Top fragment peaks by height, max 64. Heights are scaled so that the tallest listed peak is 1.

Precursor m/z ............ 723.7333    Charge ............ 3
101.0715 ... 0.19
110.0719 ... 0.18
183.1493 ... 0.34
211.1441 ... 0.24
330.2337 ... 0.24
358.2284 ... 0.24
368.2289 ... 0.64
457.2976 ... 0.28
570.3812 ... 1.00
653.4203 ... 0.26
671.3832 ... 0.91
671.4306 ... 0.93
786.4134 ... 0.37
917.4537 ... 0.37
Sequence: (tmt)-QVITPLGSQVMDATNPIR - high, 90%
Molecular formula: C91[13C]4H162N25[15N]O29S | Theoretical neutral mass: 2168.1826 Da | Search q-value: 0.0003 | Protein match: Apolipoprotein A-Ib (apoa1b, A0A0R4IKF0) | Taxon: Danio rerio | Measured neutral mass: 2168.178 Da | Peptide ends: one end was not made by the enzyme | Order taken from the database: P5-V10, A13-R18
Ion assignments: 101.0715 is imm. Q | 183.1493 is int. PL-CO | 211.1441 is int. PL | 330.2337 is a1 | 358.2284 is b1 | 368.2289 is y3-NH3 | 457.2976 is b2 | 570.3812 is b3 | 653.4203 is b4-H2O | 671.3832 is y6 | 671.4306 is b4 | 786.4134 is y7 | 917.4537 is y8

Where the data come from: Material from Danio rerio was analysed. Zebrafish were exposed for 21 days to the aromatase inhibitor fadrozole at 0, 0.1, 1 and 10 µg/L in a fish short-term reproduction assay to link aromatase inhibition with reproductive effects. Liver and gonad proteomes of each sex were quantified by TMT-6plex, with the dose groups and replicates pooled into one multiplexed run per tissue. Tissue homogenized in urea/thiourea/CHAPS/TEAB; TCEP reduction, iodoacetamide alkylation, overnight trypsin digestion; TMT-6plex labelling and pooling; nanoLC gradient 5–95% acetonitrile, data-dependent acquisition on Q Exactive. Recorded for this sample: material: liver; time: 21 days exposure. The protease used was trypsin. Mass spectrometer: Q Exactive.